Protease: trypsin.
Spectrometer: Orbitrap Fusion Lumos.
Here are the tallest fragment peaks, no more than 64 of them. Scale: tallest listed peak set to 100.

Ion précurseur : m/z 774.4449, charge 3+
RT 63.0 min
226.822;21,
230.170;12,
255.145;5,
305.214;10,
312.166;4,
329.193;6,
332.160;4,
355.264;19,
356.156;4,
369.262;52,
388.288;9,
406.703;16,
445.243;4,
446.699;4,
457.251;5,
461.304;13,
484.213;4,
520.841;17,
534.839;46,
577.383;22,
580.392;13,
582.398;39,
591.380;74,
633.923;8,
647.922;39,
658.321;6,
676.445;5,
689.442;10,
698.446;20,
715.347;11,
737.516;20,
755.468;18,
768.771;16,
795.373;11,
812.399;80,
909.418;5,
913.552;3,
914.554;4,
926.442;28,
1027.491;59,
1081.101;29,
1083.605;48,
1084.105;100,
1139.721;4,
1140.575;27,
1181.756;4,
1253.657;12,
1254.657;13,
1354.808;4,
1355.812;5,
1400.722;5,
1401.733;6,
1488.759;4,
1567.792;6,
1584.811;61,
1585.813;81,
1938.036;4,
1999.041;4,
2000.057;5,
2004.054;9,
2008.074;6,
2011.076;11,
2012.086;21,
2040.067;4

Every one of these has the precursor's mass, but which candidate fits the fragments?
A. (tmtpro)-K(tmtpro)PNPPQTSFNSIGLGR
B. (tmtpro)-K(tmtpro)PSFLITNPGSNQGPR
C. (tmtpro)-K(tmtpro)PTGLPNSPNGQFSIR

Candidate B.

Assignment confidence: 99%
Assignments:
y15 13C: 1585.81
y8: 812.40
b5(2+): 591.38
y15: 1584.81
y10: 1027.49
b1(2+): 369.26
b4(2+): 534.84
b6(2+): 647.92
y9: 926.44
y11: 1140.58
b7(2+): 698.45
b1: 737.52
b8(2+): 755.47
y8(2+): 406.70
precursor-NH3(3+): 768.77
b3(2+): 461.30
y12 13C: 1254.66
y12: 1253.66
y8-NH3: 795.37
y7: 715.35
cleaved tag: 305.21
b7-H2O(2+): 689.44
y15-NH3: 1567.79
y13 13C: 1401.73
y3: 329.19
y6: 658.32
y13: 1400.72
y9-NH3: 909.42
y4: 457.25
y2-NH3: 255.15
y3-NH3: 312.17
internal-PGSNQ: 484.21
internal-PSF: 332.16
b5: 1181.76
internal-PSFL: 445.24
internal-NPGS: 356.16